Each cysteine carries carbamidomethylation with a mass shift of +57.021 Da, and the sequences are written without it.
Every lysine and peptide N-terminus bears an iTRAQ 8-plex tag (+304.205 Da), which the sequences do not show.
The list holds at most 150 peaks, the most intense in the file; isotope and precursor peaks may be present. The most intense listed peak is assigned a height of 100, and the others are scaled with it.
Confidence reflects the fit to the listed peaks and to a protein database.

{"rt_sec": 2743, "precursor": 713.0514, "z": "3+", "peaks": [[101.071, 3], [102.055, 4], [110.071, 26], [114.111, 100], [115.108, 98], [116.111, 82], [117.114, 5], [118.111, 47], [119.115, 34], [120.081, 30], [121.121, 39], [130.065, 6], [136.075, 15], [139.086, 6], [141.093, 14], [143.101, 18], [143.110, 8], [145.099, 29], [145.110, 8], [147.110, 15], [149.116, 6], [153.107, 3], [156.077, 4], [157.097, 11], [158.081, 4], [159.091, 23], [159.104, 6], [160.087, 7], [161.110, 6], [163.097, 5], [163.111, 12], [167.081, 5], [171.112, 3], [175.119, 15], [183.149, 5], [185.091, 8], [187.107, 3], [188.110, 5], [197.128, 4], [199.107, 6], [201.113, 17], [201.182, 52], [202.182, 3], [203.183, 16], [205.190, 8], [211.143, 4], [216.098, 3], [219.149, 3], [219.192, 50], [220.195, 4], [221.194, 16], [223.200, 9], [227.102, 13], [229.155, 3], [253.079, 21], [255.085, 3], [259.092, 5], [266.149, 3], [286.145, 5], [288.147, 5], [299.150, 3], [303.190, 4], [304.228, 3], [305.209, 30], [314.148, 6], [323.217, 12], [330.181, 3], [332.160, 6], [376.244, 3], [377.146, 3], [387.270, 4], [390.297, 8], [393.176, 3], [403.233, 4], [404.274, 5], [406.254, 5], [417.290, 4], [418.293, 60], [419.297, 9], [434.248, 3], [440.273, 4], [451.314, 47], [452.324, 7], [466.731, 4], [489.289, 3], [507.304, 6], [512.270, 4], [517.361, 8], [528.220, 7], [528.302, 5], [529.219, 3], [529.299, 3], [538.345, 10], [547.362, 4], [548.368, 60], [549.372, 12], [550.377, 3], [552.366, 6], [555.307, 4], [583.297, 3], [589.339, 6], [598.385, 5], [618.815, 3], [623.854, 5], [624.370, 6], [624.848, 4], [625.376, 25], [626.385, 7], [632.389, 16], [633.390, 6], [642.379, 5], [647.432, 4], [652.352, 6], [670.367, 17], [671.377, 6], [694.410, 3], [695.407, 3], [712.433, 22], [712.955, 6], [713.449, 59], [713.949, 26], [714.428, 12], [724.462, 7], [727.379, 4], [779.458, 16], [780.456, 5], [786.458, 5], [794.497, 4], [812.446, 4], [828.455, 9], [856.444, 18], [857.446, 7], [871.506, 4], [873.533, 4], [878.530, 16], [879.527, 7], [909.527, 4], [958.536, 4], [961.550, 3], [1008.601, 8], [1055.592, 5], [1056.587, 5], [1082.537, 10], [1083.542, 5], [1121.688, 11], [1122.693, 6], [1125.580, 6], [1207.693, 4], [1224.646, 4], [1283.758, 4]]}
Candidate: TTYWPEPSFVSSK
Certainty: 0.99
PTMs: only the fixed ones
Elemental formula: C86[13C]14H149N21[15N]2O28
Calculated mass: 2136.1353 Da
Intensity explained: 38%
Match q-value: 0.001
Protein: Glycoside hydrolase family 31 TIM barrel domain-containing protein (C7M84_007924, A0A3R7M6W2)
Species: Penaeus vannamei
Observed mass: 2136.132 Da
Termini: one end was not made by the enzyme
Residues whose order the peaks leave open: P5-E6, F9-V10
Ions assigned: 102.055: immonium E; 114.111: tag reporter; 115.108: tag reporter; 116.111: tag reporter; 117.114: tag reporter; 118.111: tag reporter; 119.115: tag reporter; 121.121: tag reporter; 136.075: immonium Y; 159.091: immonium W; 305.209: whole tag; 406.254: b(1); 451.314: y(1); 489.289: b(2)-H2O; 507.304: b(2); 528.302: y(7)++; 538.345: y(2); 625.376: y(3); 626.385: y(3) M+1; 642.379: a(3); 652.352: b(3)-H2O; 670.367: b(3); 671.377: b(3) M+1; 856.444: b(4); 857.446: b(4) M+1; 871.506: y(5); 958.536: y(6); 1055.592: y(7); 1056.587: y(7) M+1; 1082.537: b(6); 1083.542: b(6) M+1

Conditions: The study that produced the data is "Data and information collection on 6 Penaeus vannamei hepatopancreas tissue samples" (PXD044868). Sampled organism(s): Penaeus vannamei. Recorded for this sample: material: hepatopancreas; treatment: white spot syndrome virus infection; time: 12 h post infection. Enzyme: trypsin. Instrument of acquisition: Q Exactive HF.